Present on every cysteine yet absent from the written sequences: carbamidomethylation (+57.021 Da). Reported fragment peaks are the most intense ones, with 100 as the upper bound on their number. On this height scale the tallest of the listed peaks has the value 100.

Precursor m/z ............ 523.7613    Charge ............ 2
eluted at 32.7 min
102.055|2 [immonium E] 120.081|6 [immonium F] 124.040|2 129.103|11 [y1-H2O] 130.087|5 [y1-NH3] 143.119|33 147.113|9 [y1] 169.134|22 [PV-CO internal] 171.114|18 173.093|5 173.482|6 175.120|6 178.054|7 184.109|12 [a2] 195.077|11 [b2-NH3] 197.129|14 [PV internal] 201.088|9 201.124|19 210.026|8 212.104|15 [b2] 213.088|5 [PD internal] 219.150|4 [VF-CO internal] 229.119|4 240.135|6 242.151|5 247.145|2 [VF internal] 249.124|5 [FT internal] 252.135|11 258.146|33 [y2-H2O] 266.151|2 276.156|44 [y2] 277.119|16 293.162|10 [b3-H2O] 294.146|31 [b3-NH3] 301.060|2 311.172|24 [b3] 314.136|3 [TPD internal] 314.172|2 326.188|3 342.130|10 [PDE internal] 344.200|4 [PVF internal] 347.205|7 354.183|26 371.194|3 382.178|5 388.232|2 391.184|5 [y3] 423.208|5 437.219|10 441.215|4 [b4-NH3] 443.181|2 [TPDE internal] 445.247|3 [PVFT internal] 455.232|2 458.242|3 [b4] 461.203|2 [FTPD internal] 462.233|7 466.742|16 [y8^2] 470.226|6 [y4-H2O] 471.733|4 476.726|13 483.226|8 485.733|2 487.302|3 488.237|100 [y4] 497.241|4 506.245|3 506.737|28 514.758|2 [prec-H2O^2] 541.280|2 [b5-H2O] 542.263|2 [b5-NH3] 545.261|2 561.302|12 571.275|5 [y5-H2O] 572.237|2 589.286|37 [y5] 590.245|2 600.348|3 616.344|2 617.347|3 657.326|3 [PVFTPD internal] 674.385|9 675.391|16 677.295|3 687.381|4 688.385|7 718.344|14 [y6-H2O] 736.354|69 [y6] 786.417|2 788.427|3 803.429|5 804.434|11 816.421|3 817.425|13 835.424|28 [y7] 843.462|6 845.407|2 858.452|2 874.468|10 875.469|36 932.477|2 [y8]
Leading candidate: NPVFTPDEK
Match probability: 99%
Alternatives: none in contention
Calculated mass: 1045.5080 Da; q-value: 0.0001
Probably co-isolated: AVAEIVDTAR (2+), giving 171.114 = b2; 175.120 = y1; 242.151 = b3; 347.205 = y3; 371.194 = b4; 462.233 = y4; 561.302 = y5; 674.385 = y6; 803.429 = y7; 874.468 = y8

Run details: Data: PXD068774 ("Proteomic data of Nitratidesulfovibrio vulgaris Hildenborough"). The biological source of the sample is Nitratidesulfovibrio vulgaris str. Hildenborough. The sample: strain: Hildenborough DSM 644; material: whole cell pellet; treatment: no sulfamethoxazole; dose: 0 µM; medium: hydrogen, acetate, sulfate; time: day 31, late stationary phase; extract: tryptic digest of crude extract. For digestion, trypsin was used. Acquisition details: instrument Orbitrap Fusion, fragmentation HCD.